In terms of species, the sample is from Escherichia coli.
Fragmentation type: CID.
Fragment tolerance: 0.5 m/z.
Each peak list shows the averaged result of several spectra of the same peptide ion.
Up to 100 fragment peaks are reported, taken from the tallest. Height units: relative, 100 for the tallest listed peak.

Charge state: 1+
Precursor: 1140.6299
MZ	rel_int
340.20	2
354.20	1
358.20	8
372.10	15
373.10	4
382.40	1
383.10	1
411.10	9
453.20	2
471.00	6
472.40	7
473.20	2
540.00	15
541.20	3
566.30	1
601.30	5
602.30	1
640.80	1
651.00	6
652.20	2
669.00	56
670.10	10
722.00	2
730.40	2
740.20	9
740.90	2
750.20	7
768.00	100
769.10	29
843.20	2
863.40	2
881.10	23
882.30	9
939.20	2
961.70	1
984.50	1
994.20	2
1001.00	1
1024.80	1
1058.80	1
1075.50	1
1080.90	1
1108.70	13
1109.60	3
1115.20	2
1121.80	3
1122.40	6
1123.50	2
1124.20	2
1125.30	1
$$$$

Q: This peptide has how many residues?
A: A total of 9 residues.

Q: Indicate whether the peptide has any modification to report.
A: Yes, cyclisation to pyroglutamate on Q1.

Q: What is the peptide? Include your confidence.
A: Q[Gln->pyro-Glu]WLEEVLLK, probability 0.99

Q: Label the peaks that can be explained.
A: 768.00 [b6]; 669.00 [b5]; 769.10 [b6 M+1]; 881.10 [b7]; 540.00 [b4]; 670.10 [b5 M+1]; 740.20 [a6]; 411.10 [b3]; 750.20 [b6-H2O]; 651.00 [b5-H2O]; 1122.40 [p-H2O]

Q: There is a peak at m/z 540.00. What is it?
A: The signal at m/z 540.00 is annotated b4: the first 4 residues (QWLE), charge 1+.

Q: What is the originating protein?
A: Trp operon repressor (trpR, P0A881), residues 98 to 106.